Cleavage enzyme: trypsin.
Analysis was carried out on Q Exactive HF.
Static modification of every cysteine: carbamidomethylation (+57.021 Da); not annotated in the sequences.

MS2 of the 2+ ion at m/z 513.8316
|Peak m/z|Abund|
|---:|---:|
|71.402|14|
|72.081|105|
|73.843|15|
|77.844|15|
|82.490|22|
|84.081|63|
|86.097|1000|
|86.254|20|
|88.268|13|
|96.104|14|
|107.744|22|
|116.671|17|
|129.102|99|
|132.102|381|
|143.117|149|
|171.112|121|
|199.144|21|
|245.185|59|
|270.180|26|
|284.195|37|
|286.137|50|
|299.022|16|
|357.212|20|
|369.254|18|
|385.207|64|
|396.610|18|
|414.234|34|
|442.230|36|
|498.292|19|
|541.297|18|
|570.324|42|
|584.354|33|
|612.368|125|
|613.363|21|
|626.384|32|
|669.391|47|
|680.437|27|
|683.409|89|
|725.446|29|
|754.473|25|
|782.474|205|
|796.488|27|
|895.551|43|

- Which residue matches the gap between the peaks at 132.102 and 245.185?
  For a gap of 113.083, the match is leucine or isoleucine (L/I), with residue mass 113.084.

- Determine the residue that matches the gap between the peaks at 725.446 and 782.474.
  They sit 57.028 apart, and that matches glycine (G) (residue mass 57.021).

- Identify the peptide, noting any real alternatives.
  VKGEVVIGLL
Reliability: secure

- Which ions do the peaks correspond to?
  - 72.08: imm(V)
- 84.08: imm(K-NH3)
- 86.10: imm(L/I)
- 132.10: y1
- 143.12: internal-IG-CO
- 171.11: internal-IG
- 199.14: internal-VV
- 245.19: y2
- 270.18: internal-VIG
- 284.20: y3-H2O
- 286.14: internal-GEV
- 385.21: internal-GEVV
- 414.23: b4
- 612.37: b6
- 725.45: b7
- 754.47: a8
- 782.47: b8
- 895.55: b9

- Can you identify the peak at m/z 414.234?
  You are looking at b4 at m/z 414.234, which corresponds to the first 4 residues (VKGE), charge 1+.

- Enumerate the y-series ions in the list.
  y1 and y2.